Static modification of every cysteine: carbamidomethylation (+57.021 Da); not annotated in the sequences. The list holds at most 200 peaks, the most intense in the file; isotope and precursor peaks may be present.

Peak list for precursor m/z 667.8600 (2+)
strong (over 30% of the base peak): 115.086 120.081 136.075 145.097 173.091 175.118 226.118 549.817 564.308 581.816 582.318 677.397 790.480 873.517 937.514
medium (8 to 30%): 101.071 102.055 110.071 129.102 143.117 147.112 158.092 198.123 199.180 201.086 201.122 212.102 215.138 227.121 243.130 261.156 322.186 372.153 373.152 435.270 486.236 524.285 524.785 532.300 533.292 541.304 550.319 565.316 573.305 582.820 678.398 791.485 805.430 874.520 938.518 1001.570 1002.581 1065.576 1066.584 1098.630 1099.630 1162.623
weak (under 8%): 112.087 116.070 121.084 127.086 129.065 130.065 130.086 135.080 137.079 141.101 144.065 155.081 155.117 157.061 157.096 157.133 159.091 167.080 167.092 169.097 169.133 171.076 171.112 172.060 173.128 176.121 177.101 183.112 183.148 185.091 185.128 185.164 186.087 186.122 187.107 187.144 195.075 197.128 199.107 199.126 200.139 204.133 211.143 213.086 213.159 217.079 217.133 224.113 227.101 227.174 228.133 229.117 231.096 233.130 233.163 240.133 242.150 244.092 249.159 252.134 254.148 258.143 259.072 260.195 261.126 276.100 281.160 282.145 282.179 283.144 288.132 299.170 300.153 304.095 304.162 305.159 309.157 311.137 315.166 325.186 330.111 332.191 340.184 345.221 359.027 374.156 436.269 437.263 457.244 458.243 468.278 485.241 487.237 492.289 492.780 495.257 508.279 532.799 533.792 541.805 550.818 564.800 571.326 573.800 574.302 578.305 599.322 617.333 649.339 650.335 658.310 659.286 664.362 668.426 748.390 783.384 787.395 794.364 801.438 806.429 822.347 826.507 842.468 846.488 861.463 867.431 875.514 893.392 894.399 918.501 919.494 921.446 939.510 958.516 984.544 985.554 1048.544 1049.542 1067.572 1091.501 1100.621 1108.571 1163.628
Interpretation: TAPQM[Oxidation]LIELFR
P(correct): 99%
Mods: oxidation on M5
Chemical formula: C60H99N15O17S
Explained intensity: 65%
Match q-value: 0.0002
Neutral mass: 1333.705 Da
Fragment ions: 175.12 is y1, 322.19 is y2, 435.27 is y3, 564.31 is y4, 677.40 is y5, 790.48 is y6, 937.51 is y7, 1065.58 is y8, 533.29 is y8++, 1162.62 is y9, 581.82 is y9++, 617.33 is y10++, 173.09 is b2, 158.09 is y1-NH3, 305.16 is y2-NH3, 873.52 is y7-CH4SO, 919.49 is y7-H2O, 1001.57 is y8-CH4SO, 1048.54 is y8-NH3, 524.29 is y8-H2O++, 1098.63 is y9-CH4SO, 549.82 is y9-CH4SO++, 573.31 is y9-NH3++, 155.08 is b2-H2O, 252.13 is b3-H2O, 145.10 is a2, 242.15 is a3, 141.10 is int AP-CO, 169.10 is int AP, 198.12 is int PQ-CO, 199.18 is int LI-CO, 226.12 is int PQ, 227.17 is int LI, 233.13 is int M[Oxidation]L-CO, 261.13 is int M[Oxidation]L, 276.10 is int QM[Oxidation], 373.15 is int PQM[Oxidation], 486.24 is int PQM[Oxidation]L, 599.32 is int PQM[Oxidation]LI, 101.07 is imm. Q, 102.06 is imm. E, 112.09 is imm. R-NH3, 120.08 is imm. F, 121.08 is imm. F isotope, 176.12 is y1 isotope, 199.13 is int PQ-CO isotope, 227.12 is int PQ isotope, 374.16 is int PQM[Oxidation] isotope, 436.27 is y3 isotope, 487.24 is int PQM[Oxidation]L isotope, 524.79 is y8-H2O++ isotope, 533.79 is y8++ isotope, 550.32 is y9-CH4SO++ isotope, 550.82 is y9-CH4SO++ 2nd isotope, 565.32 is y4 isotope, 582.32 is y9++ isotope, 582.82 is y9++ 2nd isotope, 678.40 is y5 isotope, 791.49 is y6 isotope, 874.52 is y7-CH4SO isotope, 938.52 is y7 isotope, 1002.58 is y8-CH4SO isotope, 1049.54 is y8-NH3 isotope, 1066.58 is y8 isotope, 1099.63 is y9-CH4SO isotope, 1163.63 is y9 isotope

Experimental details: The protease used was trypsin. MS instrument: Q Exactive HF | fragmentation: HCD.